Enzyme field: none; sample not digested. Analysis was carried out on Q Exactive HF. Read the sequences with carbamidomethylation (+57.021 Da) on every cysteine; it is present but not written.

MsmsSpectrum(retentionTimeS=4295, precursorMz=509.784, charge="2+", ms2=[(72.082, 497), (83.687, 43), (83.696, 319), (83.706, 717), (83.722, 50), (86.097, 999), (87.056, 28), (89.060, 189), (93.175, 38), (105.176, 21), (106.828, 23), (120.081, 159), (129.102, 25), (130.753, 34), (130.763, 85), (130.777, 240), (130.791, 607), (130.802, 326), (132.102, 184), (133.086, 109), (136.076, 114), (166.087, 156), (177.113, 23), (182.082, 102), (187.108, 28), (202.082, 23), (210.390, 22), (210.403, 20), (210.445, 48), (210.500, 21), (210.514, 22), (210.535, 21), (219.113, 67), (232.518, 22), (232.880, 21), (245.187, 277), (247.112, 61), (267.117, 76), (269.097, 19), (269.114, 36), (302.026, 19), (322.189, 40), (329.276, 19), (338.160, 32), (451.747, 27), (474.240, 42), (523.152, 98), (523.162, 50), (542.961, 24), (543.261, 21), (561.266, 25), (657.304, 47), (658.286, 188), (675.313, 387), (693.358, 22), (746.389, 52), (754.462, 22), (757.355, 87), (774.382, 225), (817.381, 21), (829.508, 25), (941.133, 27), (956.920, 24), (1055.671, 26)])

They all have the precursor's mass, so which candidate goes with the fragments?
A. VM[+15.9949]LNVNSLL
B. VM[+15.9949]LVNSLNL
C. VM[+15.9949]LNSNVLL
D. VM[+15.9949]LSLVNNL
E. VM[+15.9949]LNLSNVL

(C)
For the b and y ions, the match counts are 5 for A, 2 for B, 7 for C, 2 for D and 3 for E.

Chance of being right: 99%
Peak identities:
ion	m/z
imm(L/I)	86.10
imm(V)	72.08
b6	675.31
y2	245.19
b7	774.38
b6-NH3	658.29
y1	132.10
b7-NH3	757.36
b2	247.11
a7	746.39
b6-H2O	657.30
b4	474.24
imm(N)	87.06
b5	561.27
internal NS	202.08
b5-H2O	543.26